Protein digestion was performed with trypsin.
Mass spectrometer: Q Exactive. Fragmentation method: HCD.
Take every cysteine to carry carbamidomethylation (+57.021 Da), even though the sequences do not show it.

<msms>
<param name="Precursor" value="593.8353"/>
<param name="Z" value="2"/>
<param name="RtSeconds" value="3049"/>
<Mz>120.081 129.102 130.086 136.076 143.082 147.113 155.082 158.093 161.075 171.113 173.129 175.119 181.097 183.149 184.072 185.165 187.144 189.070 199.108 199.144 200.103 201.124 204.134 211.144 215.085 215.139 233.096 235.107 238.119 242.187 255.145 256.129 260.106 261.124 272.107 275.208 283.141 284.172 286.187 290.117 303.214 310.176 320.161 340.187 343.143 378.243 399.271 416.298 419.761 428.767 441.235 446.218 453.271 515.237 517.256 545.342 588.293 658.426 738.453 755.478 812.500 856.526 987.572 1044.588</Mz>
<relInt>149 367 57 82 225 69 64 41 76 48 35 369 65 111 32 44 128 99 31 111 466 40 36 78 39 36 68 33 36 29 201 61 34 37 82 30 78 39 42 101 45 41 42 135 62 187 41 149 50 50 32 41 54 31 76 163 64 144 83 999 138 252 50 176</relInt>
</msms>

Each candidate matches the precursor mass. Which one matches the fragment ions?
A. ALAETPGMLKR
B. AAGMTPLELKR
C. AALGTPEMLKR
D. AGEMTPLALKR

Selected: B, AAGMTPLELKR.

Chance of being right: 99%
Fragment matches: 175.119 (y1) | 303.214 (y2) | 416.298 (y3) | 545.342 (y4) | 658.426 (y5) | 755.478 (y6) | 378.243 (y6 2+) | 856.526 (y7) | 428.767 (y7 2+) | 987.572 (y8) | 1044.588 (y9) | 143.082 (b2) | 200.103 (b3) | 158.093 (y1-NH3) | 286.187 (y2-NH3) | 399.271 (y3-NH3) | 738.453 (y6-NH3) | 419.761 (y7-H2O 2+) | 161.075 (int. GM-CO) | 171.113 (int. TP-CO) | 181.097 (int. TP-H2O) | 183.149 (int. PL-CO) | 189.070 (int. GM) | 199.108 (int. TP) | 211.144 (int. PL) | 215.085 (int. MT-H2O) | 233.096 (int. MT) | 242.187 (int. LK) | 260.106 (int. AGM) | 272.107 (int. GMT-H2O) | 290.117 (int. GMT) | 340.187 (int. PLE) | 441.235 (int. TPLE) | 453.271 (int. PLEL)